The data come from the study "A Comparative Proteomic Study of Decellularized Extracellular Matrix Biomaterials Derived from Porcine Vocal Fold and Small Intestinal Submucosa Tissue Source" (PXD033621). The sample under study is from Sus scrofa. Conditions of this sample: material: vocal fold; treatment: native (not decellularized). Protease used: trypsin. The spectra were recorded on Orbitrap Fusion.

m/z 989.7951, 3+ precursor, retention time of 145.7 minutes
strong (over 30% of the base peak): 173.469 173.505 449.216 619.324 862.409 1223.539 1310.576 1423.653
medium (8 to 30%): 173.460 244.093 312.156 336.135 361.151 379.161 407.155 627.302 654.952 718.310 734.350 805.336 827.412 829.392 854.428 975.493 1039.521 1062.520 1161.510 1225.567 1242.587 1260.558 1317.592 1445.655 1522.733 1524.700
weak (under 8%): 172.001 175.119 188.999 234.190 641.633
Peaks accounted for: y1 at 175.119 | y2 at 336.135 | y3 at 449.216 | y5 at 619.324 | y6 at 734.350 | y7 at 862.409 | y8 at 975.493 | y9 at 1062.520 | y10 at 1223.539 | y11 at 1310.576 | y12 at 1423.653 | y13 at 1522.733 | b3 at 244.093 | b4 at 407.155 | b7 at 718.310 | b8 at 805.336 | b11 at 1161.510 | b12 at 1260.558 | b13 at 1317.592 | b14 at 1445.655 | a4 at 379.161 | internal PDV at 312.156 | internal PDVSID at 627.302
Rank 1: ADGYPDVSIDQVGQVLSC[Carboxymethyl]SLQDGLIC[Carboxymethyl]R
P(correct): 99%
Chemical formula: C124H199N33O47S2; Matched intensity: 66%; Cleavages seen: 19 of 26; Source protein: Mucin 5B, oligomeric mucus/gel-forming (MUC5B, A0A8W4FBP7); Species: Sus scrofa; Order not shown by the fragments: A1-G3, P5-V7, I9-Q11, G23-L24